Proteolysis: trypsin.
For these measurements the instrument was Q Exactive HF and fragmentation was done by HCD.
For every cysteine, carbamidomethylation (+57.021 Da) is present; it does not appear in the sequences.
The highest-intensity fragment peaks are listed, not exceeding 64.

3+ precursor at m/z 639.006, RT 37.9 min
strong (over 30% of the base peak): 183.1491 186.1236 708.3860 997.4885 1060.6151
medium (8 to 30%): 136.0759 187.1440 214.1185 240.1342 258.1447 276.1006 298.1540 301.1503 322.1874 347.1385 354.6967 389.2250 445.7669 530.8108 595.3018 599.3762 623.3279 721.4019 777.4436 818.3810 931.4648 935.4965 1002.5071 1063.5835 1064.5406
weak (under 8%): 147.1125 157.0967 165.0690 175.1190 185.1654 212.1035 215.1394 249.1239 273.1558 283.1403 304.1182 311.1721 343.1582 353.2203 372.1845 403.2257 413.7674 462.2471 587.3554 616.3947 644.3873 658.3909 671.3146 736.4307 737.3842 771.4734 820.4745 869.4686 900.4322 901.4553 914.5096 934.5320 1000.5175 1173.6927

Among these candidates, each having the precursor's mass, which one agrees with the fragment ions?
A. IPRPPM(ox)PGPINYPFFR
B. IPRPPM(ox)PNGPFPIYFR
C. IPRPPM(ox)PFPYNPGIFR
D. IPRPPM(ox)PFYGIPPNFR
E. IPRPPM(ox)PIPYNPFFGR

E

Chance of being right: 99%
Ion assignments:
175.1190  y1
623.3279  y5
737.3842  y6
900.4322  y7
997.4885  y8
901.4553  y15++
708.3860  b6
354.6967  b6++
403.2257  b7++
869.4686  y15-CH4SO++
644.3873  b6-CH4SO
183.1491  a2
595.3018  internal PRPPM(ox)
136.0759  Y immonium
Looks chimeric with: GVTIASGGVLPNIHPELLK, charge 3, m/z 639.04; its peaks: y1 147.1125, b2 157.0967, b3 258.1447, y5 599.3762, y6 736.4307, y9 1060.6151, y10 1173.6927